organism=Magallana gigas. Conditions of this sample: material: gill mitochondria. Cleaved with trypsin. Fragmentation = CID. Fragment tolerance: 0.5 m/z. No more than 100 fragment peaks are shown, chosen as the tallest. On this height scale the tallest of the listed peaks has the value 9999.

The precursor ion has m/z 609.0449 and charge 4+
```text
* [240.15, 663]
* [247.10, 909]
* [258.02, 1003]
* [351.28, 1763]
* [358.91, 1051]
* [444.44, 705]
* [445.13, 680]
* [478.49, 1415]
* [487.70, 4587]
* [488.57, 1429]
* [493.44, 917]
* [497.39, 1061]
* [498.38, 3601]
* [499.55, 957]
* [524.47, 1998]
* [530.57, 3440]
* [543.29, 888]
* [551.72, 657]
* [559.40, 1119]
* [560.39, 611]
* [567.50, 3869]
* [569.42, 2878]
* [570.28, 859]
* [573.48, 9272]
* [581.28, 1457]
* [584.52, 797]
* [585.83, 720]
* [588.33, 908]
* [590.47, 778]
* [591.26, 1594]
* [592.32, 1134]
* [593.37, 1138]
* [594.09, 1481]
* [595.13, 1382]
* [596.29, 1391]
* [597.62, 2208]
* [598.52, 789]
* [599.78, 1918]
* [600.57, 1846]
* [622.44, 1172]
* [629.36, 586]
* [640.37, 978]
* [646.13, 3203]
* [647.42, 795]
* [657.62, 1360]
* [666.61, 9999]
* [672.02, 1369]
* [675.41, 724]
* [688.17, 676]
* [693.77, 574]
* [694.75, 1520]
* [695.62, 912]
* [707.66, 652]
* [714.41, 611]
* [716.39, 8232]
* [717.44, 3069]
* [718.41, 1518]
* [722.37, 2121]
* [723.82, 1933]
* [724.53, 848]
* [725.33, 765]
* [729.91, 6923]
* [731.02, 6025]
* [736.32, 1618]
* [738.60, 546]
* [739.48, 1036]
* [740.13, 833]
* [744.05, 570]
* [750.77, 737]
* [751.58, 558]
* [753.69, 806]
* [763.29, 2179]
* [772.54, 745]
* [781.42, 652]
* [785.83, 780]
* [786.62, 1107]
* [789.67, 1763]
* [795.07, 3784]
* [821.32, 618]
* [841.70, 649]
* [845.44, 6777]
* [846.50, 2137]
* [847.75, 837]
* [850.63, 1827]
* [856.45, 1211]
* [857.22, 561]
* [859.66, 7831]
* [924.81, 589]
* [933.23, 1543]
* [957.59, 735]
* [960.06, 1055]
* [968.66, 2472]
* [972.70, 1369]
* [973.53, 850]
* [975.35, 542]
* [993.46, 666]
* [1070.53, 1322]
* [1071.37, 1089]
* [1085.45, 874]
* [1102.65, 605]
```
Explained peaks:
- 351.28: y3
- 498.38: y4
- 569.42: y5
- 716.39: y6
- 358.91: y6²⁺
- 845.44: y7
- 973.53: y8
- 1102.65: y9
- 856.45: y14²⁺
- 729.91: y18³⁺
- 247.10: b2
- 591.26: b5
- 722.37: b6
- 993.46: b8
- 497.39: b8²⁺
- 666.61: b11²⁺
- 795.07: b13²⁺
- 859.66: b14²⁺
- 933.23: b15²⁺
- 968.66: b16²⁺
- 1070.53: b18²⁺
- 593.37: b10-H2O²⁺
- 850.63: b14-H2O²⁺
- 499.55: y4 isotope
- 570.28: y5 isotope
- 717.44: y6 isotope
- 846.50: y7 isotope
Ranked matches:
1. FVTENMDRPIQEQEFAFGFK	99%
Calculated monoisotopic mass: 2432.1471 Da
Mass error: +1.4 ppm
Share of listed intensity explained: 44%
Bond coverage: 12 of 19
Measured neutral mass: 2432.150 Da